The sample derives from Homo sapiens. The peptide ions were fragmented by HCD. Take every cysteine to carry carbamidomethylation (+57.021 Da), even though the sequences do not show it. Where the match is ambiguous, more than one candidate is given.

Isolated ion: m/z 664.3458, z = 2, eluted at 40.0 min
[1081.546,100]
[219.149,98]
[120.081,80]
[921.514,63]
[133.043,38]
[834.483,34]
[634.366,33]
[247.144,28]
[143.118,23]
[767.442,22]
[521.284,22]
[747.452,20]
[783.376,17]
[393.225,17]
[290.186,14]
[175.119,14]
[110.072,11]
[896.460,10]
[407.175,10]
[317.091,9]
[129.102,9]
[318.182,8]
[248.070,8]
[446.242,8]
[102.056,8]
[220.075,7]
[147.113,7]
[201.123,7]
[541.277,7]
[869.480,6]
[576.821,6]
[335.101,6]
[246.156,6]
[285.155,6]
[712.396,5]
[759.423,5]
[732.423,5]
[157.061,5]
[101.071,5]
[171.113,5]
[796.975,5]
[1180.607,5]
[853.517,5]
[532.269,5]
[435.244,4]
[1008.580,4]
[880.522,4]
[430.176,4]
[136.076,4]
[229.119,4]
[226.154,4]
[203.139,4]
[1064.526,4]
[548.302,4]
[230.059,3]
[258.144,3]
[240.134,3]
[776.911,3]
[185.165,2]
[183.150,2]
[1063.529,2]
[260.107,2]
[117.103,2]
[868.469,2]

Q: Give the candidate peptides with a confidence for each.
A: FVCSSLLQFAR (0.99)

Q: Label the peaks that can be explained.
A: 101.071 = immonium Q, 120.081 = immonium F, 133.043 = immonium C(cam), 175.119 = y1, 201.123 = int. SL, 219.149 = a2, 220.075 = int. CS-28, 230.059 = int. CS-18, 246.156 = y2, 247.144 = b2, 248.070 = int. CS, 260.107 = int. VC, 317.091 = int. CSS-18, 335.101 = int. CSS, 393.225 = y3, 407.175 = b3, 521.284 = y4, 532.269 = y9-18^2+, 541.277 = y9^2+, 634.366 = y5, 747.452 = y6, 834.483 = y7, 921.514 = y8, 1063.529 = y9-18, 1064.526 = b9-18, 1081.546 = y9, 1180.607 = y10

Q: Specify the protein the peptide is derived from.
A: ATP-dependent RNA helicase SUPV3L1, mitochondrial (SUPV3L1, Q8IYB8), residues 585 to 595.

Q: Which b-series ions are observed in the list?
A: b2 and b3.

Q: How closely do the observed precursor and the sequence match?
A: Theoretical m/z = 664.3450, thus error = +1.2 ppm.